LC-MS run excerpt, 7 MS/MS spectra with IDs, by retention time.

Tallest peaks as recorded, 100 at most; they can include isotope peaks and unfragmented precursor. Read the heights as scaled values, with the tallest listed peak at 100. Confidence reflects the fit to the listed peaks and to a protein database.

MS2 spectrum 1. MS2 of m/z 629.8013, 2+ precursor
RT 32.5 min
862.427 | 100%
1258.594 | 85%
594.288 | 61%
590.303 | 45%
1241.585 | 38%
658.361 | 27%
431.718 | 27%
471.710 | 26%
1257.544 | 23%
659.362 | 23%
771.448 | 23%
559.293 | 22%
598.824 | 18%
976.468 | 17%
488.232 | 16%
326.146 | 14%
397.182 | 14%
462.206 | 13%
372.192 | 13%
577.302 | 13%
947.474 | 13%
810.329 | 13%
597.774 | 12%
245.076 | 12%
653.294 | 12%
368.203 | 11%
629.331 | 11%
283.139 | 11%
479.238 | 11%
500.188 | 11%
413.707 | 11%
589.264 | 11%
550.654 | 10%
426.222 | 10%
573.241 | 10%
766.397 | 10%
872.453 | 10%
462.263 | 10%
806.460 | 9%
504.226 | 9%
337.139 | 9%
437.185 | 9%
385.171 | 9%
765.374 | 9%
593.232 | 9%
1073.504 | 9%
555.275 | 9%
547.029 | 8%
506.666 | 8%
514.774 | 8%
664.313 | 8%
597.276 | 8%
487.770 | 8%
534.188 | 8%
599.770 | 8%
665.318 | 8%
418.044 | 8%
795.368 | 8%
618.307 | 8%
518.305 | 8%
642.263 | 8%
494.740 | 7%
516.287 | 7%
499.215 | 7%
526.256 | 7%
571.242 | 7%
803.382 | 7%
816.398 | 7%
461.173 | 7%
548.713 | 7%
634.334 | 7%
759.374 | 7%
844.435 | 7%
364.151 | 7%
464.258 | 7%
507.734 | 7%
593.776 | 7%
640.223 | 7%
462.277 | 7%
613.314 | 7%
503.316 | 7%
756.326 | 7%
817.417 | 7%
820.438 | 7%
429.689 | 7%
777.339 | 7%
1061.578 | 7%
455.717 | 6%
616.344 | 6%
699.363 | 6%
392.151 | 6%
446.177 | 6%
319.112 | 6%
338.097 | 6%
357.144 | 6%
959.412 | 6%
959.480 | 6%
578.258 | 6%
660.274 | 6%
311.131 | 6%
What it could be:
- APNNPTSDSISR, 0.99
Labelled peaks: 283.139 = b3, 326.146 = PNN internal, 397.182 = b4, 431.718 = y8^2, 462.263 = y4, 577.302 = y5, 578.258 = b6-NH3, 594.288 = y11^2, 765.374 = y7, 862.427 = y8, 976.468 = y9, 1258.594 = precursor

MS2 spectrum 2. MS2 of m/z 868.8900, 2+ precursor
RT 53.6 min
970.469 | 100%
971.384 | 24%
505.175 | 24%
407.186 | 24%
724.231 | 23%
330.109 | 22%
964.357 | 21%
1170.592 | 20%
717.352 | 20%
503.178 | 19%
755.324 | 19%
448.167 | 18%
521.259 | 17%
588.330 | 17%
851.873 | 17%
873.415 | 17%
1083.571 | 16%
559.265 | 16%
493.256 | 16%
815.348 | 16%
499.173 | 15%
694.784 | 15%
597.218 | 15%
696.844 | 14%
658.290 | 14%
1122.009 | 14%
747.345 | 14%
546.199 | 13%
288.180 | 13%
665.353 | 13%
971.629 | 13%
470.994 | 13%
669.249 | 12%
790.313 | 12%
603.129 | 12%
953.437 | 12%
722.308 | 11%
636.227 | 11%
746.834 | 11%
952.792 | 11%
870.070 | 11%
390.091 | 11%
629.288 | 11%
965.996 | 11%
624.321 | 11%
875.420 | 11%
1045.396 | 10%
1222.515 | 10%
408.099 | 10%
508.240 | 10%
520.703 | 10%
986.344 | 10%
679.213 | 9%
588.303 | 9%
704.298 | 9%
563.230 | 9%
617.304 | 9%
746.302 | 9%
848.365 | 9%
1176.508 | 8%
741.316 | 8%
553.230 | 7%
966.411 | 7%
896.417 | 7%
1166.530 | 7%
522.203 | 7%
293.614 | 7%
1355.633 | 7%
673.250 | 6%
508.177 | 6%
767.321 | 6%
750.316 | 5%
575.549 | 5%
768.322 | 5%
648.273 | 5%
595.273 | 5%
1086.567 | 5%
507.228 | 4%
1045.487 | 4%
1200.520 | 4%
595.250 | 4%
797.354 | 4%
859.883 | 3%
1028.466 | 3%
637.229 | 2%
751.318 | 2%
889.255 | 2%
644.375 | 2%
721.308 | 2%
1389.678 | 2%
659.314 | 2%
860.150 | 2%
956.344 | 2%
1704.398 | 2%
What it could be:
- VFC[+57.0215]C[+57.0215]SLPGNNASGTPR, 0.90
Labelled peaks: 588.303 = y6, 636.227 = b5-H2O, 637.229 = b5-H2O iso1, 767.321 = b6, 768.322 = b6 iso1, 859.883 = precursor-H2O^2, 873.415 = y9, 953.437 = y10-NH3, 970.469 = y10, 1083.571 = y11, 1170.592 = y12

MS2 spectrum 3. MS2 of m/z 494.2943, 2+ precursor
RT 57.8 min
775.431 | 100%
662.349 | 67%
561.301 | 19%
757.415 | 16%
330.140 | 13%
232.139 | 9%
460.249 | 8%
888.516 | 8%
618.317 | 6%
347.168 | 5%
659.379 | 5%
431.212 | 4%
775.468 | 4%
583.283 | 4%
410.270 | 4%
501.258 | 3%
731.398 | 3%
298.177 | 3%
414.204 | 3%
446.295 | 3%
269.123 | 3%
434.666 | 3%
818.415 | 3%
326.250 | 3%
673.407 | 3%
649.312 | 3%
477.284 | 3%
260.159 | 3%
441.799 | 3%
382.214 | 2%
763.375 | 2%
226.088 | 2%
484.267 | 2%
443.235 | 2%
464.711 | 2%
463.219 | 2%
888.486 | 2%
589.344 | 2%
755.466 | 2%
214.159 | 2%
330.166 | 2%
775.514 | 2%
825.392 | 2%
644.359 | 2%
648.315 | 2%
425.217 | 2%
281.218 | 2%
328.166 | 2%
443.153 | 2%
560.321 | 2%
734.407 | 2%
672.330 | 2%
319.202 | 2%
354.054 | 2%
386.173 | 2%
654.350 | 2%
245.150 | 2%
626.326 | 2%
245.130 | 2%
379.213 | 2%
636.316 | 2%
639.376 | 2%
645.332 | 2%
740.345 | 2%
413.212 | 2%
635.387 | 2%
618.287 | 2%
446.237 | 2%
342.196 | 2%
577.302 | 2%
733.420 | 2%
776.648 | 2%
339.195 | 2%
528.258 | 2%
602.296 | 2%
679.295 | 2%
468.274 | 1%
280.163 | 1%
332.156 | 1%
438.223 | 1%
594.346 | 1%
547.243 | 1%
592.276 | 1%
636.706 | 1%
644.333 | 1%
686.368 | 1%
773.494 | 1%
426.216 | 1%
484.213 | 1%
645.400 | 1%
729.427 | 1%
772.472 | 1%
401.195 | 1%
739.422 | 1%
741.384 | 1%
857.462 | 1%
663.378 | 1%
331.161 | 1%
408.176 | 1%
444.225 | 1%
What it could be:
- VILTTLDGR, 0.99
Labelled peaks: 232.139 = y2, 330.140 = y3-NH3, 330.166 = TLD internal, 347.168 = y3, 379.213 = y7-H2O^2, 431.212 = TTLD internal, 460.249 = y4, 561.301 = y5, 644.333 = y6-H2O, 662.349 = y6, 757.415 = y7-H2O, 775.431 = y7, 888.516 = y8

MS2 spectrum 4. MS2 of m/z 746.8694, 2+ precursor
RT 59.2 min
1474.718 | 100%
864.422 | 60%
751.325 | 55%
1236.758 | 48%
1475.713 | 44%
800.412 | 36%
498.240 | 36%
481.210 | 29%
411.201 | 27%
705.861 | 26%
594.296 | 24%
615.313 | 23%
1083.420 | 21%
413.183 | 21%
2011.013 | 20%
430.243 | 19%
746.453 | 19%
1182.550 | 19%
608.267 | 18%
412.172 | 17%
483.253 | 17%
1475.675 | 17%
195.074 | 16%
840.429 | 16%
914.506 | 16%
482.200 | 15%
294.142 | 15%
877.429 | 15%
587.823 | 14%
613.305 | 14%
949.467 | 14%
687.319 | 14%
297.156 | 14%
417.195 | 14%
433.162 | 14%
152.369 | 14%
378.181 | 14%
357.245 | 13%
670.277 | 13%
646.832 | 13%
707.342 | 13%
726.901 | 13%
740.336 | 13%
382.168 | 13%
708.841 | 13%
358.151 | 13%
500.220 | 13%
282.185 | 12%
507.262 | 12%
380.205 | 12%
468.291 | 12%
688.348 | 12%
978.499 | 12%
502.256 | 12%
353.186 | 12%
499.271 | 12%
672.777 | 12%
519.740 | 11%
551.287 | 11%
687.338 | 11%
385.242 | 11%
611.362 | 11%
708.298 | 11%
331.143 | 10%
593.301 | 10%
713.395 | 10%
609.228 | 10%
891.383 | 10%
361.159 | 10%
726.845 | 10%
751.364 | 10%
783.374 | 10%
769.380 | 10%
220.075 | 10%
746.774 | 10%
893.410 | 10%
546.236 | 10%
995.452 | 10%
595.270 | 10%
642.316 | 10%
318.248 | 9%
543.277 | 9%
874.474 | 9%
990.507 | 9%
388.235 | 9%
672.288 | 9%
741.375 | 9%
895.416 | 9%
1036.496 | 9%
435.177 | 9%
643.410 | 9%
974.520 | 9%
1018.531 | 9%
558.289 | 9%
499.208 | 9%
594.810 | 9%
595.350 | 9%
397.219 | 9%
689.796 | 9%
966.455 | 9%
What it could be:
- QSVNSLLDENVM[+15.9949]K, 0.90
Labelled peaks: 297.156 = b3-H2O, 411.201 = b4-H2O, 498.240 = b5-H2O, 499.208 = b5-NH3, 507.262 = y4, 751.325 = y6, 800.412 = y7-CH4SO, 864.422 = y7, 1182.550 = b11-NH3

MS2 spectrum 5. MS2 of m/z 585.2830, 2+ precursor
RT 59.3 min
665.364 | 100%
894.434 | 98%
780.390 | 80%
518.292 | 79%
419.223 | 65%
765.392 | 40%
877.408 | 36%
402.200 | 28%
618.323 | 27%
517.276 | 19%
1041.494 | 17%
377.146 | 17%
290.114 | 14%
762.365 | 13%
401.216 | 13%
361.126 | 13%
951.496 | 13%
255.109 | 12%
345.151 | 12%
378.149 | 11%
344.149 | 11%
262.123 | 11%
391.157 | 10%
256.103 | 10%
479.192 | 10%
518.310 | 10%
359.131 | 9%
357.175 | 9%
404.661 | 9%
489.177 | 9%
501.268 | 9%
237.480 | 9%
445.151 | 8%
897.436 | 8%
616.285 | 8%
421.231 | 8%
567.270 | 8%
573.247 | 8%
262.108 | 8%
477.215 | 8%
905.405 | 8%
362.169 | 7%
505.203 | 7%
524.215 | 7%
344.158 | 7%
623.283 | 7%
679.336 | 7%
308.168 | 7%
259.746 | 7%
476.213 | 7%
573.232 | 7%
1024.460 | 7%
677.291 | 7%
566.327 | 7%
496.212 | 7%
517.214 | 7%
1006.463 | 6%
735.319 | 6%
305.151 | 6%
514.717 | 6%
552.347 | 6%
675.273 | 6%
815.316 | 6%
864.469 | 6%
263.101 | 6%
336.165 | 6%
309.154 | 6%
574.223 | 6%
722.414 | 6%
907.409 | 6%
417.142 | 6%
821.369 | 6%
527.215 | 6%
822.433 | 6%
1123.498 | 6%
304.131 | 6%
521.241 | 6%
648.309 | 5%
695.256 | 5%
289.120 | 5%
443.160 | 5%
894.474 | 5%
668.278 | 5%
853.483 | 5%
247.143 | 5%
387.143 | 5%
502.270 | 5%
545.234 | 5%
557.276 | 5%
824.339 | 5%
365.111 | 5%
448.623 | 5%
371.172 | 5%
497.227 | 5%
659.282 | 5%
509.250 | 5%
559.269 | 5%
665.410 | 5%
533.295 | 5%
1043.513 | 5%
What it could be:
- GAFNDFVNSAK, 0.99
Labelled peaks: 247.143 = FV internal, 263.101 = DF internal, 362.169 = DFV internal, 377.146 = FND internal, 401.216 = y4-H2O, 402.200 = y4-NH3, 419.223 = y4, 476.213 = NDFV internal, 501.268 = y5-NH3, 502.270 = y5-NH3 iso1, 505.203 = b5, 518.292 = y5, 524.215 = FNDF internal, 665.364 = y6, 762.365 = y7-H2O, 780.390 = y7, 877.408 = y8-NH3, 894.434 = y8, 1024.460 = y9-NH3, 1041.494 = y9

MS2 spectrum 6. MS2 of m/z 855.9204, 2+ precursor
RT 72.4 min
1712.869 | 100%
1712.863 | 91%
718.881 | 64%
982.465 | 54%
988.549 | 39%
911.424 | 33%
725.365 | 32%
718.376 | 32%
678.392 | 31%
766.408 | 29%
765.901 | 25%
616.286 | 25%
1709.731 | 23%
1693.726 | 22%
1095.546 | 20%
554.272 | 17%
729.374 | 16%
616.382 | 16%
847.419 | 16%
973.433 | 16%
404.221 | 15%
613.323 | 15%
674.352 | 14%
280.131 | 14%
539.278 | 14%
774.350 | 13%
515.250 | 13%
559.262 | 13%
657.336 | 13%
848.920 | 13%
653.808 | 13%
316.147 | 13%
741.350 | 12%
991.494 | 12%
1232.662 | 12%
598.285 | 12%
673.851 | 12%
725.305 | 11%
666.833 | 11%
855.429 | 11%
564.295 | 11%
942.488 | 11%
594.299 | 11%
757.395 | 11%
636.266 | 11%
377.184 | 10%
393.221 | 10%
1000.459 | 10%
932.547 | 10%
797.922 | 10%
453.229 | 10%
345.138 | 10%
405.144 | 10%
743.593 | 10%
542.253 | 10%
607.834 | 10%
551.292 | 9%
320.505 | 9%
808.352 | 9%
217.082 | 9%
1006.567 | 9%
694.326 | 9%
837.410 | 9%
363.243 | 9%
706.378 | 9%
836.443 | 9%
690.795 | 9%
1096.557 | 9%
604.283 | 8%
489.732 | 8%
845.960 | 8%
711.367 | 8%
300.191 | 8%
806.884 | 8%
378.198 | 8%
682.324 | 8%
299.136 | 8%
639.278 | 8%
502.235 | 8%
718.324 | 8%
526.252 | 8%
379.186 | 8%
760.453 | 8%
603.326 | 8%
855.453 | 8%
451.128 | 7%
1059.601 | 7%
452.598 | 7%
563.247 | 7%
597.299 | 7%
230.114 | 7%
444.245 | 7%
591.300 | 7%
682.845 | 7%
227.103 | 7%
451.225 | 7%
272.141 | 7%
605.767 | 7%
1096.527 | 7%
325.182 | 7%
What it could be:
- VSEAQTLAGEWTGYAK, 0.90
Labelled peaks: 316.147 = b3, 515.250 = b5, 539.278 = y5, 598.285 = b6-H2O, 616.286 = b6, 711.367 = b7-H2O, 725.365 = y6, 729.374 = b7, 847.419 = precursor-NH3^2, 911.424 = y8, 982.465 = y9, 1095.546 = y10, 1096.557 = y10 iso1

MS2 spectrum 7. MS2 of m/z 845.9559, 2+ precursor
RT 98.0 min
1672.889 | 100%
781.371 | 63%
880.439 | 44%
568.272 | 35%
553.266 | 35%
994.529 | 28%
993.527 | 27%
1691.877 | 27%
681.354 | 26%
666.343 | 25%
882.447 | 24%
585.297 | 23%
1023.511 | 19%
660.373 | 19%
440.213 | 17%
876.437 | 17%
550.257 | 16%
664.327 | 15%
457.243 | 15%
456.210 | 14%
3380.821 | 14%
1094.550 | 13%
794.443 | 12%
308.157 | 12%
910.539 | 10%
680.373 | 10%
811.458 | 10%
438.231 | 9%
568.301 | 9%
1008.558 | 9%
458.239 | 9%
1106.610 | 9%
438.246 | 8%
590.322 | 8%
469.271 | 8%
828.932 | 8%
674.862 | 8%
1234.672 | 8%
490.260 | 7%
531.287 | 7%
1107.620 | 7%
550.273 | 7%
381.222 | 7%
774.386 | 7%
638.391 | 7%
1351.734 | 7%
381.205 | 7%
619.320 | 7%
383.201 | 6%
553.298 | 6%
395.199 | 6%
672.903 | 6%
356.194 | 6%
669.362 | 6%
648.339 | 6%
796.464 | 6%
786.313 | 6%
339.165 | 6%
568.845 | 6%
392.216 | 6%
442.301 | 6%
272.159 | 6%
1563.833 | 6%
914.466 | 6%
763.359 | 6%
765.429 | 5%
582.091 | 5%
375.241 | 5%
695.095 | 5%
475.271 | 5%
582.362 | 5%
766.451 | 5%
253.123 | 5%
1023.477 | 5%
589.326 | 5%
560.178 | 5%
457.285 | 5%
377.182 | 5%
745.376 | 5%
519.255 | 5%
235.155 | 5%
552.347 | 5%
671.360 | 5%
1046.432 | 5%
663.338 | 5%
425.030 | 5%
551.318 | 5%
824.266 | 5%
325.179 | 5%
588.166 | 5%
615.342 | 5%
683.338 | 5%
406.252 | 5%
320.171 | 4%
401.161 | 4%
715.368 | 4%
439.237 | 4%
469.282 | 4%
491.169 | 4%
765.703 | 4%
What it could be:
- QTLNQLLVDLDGFSK, 0.99
Labelled peaks: 356.194 = LNQ internal, 438.231 = y4, 439.237 = y4 iso1, 440.213 = b4-NH3, 457.243 = b4, 553.266 = y5, 568.272 = b5-NH3, 585.297 = b5, 648.339 = y6-H2O, 666.343 = y6, 674.862 = y12^2, 680.373 = b6-H2O, 681.354 = b6-NH3, 763.359 = y7-H2O, 781.371 = y7, 794.443 = b7-NH3, 811.458 = b7, 880.439 = y8, 910.539 = b8, 993.527 = y9, 994.529 = y9 iso1, 1106.610 = y10, 1107.620 = y10 iso1, 1234.672 = y11

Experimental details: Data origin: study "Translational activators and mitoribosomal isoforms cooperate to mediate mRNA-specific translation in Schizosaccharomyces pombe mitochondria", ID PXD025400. The sample was prepared from Schizosaccharomyces pombe 927. Sample details: material: mitochondria; extract: anti-cMyc immunoprecipitate. The sample was digested using trypsin. The instrument in this experiment was timsTOF Pro.